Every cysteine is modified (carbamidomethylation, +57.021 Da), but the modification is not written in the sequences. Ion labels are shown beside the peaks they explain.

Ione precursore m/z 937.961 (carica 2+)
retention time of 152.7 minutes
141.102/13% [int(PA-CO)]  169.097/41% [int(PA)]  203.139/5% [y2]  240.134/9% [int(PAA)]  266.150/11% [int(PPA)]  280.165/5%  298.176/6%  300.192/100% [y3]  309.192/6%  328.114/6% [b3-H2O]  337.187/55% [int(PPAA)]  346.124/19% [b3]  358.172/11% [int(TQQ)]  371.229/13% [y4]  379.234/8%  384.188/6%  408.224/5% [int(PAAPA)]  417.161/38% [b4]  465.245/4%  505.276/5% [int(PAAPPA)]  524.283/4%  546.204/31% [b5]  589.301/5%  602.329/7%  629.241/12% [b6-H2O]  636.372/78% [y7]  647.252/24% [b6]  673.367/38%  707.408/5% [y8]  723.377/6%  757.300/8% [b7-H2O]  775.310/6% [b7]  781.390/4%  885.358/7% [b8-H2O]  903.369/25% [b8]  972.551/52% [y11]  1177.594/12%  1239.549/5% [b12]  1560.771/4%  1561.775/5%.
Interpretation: [+42.0106]-SSEAETQQPPAAPPAAPAL
Confidence: very strong
Close rivals: none close
PTMs: acetylation on the N-terminus; Theoretical neutral mass: 1873.9058 Da; Observed mass: 1873.907 Da

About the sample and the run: Organism: Homo sapiens. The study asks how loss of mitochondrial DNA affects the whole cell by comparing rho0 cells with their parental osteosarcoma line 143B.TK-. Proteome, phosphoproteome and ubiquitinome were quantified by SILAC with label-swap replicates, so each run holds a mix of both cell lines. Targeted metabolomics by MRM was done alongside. Sample conditions: material: cells; strain: 143B.TK- and its rho0 derivative (mixed); method: SILAC labelling, Q Exactive; silac mix: rho0 cells versus parental 143B.TK- cells. For these spectra the fragmentation method was HCD.